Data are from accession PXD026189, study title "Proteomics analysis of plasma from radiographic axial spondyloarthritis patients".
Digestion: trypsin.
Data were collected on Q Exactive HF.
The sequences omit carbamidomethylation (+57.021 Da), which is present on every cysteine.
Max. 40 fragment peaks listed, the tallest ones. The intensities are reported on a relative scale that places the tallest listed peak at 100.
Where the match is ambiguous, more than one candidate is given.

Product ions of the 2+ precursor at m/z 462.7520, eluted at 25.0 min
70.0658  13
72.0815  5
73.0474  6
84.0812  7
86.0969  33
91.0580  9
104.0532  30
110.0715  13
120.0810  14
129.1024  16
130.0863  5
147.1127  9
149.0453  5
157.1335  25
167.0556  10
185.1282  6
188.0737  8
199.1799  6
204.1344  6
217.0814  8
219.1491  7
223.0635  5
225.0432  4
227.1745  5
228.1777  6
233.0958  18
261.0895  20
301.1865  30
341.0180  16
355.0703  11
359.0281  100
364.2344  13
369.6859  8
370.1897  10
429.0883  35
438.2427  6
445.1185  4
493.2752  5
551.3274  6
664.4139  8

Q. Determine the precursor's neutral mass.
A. It is 923.489 Da, since (m/z − 1.00728) × 2 gives that value.

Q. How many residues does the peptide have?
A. Residues: 8.

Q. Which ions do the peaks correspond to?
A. y(1) +K = 147.1127, y(2) +G = 204.1344, y(3) +P = 301.1865, y(4) +H = 438.2427, y(5) +L = 551.3274, y(6) +I = 664.4139, b(2) +ME = 261.0895, y(1)-H2O = 129.1024, y(1)-NH3 = 130.0863, a(2) = 233.0958, int. ILH = 364.2344, int. EILH = 493.2752, P immonium = 70.0658, K-NH3 immonium = 84.0812, L/I immonium = 86.0969, M immonium = 104.0532, H immonium = 110.0715

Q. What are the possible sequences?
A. MEILHPGK - 0.99

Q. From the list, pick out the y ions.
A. y1, y2, y3, y4, y5 and y6.

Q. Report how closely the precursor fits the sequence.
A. The calculated m/z comes out at 462.7522, for an error of -0.5 ppm.